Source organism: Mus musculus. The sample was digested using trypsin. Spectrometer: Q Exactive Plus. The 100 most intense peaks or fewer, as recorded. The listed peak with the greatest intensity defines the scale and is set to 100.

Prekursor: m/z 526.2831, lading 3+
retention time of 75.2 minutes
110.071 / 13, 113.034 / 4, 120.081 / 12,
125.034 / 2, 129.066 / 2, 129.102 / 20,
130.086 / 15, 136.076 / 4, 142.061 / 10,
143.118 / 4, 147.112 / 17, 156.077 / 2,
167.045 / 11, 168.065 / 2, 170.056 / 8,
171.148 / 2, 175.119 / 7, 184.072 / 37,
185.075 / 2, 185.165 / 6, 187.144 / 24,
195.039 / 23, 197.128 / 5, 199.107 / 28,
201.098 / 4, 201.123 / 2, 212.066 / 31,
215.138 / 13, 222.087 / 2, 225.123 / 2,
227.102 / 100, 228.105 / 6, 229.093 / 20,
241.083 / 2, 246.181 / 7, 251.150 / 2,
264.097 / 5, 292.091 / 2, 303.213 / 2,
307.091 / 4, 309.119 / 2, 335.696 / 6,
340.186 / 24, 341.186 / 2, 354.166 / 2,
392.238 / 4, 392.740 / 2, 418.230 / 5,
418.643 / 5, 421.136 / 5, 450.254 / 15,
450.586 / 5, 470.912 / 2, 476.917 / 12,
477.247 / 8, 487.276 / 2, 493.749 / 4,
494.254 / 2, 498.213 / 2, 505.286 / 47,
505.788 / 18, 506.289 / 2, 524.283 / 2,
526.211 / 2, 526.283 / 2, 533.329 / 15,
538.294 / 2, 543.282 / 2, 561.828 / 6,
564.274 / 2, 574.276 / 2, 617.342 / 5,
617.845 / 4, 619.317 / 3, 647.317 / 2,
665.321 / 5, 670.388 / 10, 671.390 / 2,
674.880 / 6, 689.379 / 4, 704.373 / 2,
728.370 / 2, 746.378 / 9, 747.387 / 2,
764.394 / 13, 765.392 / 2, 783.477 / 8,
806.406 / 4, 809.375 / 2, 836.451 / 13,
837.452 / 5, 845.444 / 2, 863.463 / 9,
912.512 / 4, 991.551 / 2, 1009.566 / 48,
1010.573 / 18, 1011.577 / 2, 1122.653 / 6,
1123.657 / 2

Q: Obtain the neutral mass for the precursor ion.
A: The calculation (m/z − 1.00728) × 3 returns 1575.827 Da.

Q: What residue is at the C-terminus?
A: That is lysine (K).

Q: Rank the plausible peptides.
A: NNPEIPELHSTVVK, high, 99%

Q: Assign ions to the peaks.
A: 147.112 -> y1, 246.181 -> y2, 533.329 -> y5, 670.388 -> y6, 335.696 -> y6^2, 783.477 -> y7, 392.238 -> y7^2, 912.512 -> y8, 1009.566 -> y9, 505.286 -> y9^2, 1122.653 -> y10, 561.828 -> y10^2, 674.880 -> y12^2, 450.254 -> y12^3, 229.093 -> b2, 665.321 -> b6, 129.102 -> y1-H2O, 130.086 -> y1-NH3, 215.138 -> y4-NH3^2, 991.551 -> y9-H2O, 617.342 -> y11-H2O^2, 212.066 -> b2-NH3, 309.119 -> b3-NH3, 647.317 -> b6-H2O, 201.098 -> a2, 526.283 -> precursor^3, 340.186 -> int. PEI, 477.247 -> int. PELH, 564.274 -> int. PELHS, 110.071 -> H immonium, 341.186 -> int. PEI M+1, 392.740 -> y7^2 M+1, 450.586 -> y12^3 M+1, 505.788 -> y9^2 M+1, 506.289 -> y9^2 M+2, 617.845 -> y11-H2O^2 M+1, 671.390 -> y6 M+1, 1010.573 -> y9 M+1, 1011.577 -> y9 M+2, 1123.657 -> y10 M+1